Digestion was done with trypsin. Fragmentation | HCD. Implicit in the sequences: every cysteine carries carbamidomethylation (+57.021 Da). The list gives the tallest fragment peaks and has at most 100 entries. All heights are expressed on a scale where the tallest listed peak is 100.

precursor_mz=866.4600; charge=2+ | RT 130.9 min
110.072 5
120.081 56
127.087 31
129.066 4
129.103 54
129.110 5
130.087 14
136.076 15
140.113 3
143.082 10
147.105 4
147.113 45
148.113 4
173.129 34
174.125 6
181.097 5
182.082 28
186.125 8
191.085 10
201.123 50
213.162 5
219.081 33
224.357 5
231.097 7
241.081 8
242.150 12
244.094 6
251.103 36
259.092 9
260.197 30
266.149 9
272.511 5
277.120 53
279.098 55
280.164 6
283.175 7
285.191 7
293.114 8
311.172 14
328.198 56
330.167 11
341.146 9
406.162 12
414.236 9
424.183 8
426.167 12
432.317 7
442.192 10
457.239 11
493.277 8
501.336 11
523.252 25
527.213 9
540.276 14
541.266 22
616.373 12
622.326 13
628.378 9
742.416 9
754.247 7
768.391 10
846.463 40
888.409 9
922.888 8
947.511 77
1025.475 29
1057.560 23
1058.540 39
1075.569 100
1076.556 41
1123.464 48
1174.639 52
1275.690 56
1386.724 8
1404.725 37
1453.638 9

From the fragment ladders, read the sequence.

Precursor record: m/z 866.4600 | charge 2+ | neutral mass 1730.905 Da.

y ladder as read from the C-terminus, with water plus a proton (19.018) as the base:
y1 147.113: +128.095 = K
y2 260.197: +113.084 = L/I
y4 501.336: +241.139 = possibly L/I + Q (order not shown)
y5 616.373: +115.037 = D
y7 846.463: +230.090 = possibly E + T, or M + V (order not shown)
y8 947.511: +101.048 = T
y9 1075.569: +128.058 = Q
y10 1174.639: +99.070 = V
y11 1275.690: +101.051 = T
y12 1404.725: +129.035 = E
Subtract the last y ion from the whole peptide (MH+): 327.19 = a gap that this step does not resolve

b series (read from the N-terminus; start 1.007, a proton):
b(n) 143.082: +142.075 = possibly A + A
b(n) 328.198: +185.116 = possibly G + K (order not shown)
b(n) 457.239: +129.041 = E

Putting the steps together: <142.075><185.116>ETVQT<230.090>D<241.139>LK. This is not a full sequence. L stands for leucine or isoleucine, which have the same mass.

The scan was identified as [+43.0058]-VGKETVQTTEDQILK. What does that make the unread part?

142.075: [+43.0058]-V, 142.074 by calculation
185.116: GK, 185.116 by calculation
230.090: TE, 230.090 by calculation
241.139: QI, 241.143 by calculation
The whole peptide comes to 1730.905 Da, against 1730.905 measured.

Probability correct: 0.98
Explained peaks:
y9 1075.569
y8 947.511
y11 1275.690
b3 328.198
y1-H2O 129.103
y10 1174.639
internal TV 201.123
y1 147.113
y7 846.463
y9-NH3 1058.540
y12 1404.725
internal TV-CO 173.129
y2 260.197
y9-H2O 1057.560
b5-NH3 541.266
b5-H2O 540.276
b3-NH3 311.172
y1-NH3 130.087
internal QI 242.150
y5 616.373
internal ETV 330.167
y4 501.336
b4 457.239
b7-NH3 768.391
b1 143.082
y12-H2O 1386.724
internal GK 186.125
internal ET 231.097
internal DQ 244.094